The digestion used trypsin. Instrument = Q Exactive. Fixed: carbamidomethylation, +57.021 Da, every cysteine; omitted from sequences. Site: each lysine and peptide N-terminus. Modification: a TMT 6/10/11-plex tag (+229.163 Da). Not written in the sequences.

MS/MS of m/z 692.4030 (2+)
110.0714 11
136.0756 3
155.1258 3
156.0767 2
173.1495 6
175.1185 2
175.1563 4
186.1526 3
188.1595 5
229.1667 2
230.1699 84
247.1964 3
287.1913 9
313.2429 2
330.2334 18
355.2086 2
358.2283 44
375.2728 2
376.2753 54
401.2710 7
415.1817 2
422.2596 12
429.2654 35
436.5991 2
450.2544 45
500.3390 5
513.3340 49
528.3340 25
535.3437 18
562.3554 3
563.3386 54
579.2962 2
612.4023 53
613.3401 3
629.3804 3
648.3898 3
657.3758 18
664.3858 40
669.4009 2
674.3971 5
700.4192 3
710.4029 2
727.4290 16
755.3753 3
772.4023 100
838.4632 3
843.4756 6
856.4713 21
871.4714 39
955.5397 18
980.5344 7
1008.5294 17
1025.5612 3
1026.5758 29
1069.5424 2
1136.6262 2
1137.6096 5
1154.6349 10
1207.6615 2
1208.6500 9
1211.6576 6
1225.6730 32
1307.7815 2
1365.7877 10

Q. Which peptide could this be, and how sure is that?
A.
* QAVEDVHK | confident, 99%

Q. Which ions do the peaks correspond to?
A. imm(H) 110.0714 | tag ion 230.1699 | a1 330.2334 | y4-H2O++ 355.2086 | b1 358.2283 | y1 376.2753 | a2 401.2710 | int AVED 415.1817 | b2 429.2654 | a3 500.3390 | y2 513.3340 | b3 528.3340 | y3 612.4023 | a4 629.3804 | b4 657.3758 | y4-NH3 710.4029 | y4 727.4290 | b5-NH3 755.3753 | b5 772.4023 | y5-H2O 838.4632 | a6 843.4756 | y5 856.4713 | b6 871.4714 | y6 955.5397 | a7 980.5344 | b7 1008.5294 | y7 1026.5758

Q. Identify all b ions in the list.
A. b1, b2, b3, b4, b5, b6 and b7.

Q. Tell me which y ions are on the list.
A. y1, y2, y3, y4, y5, y6 and y7.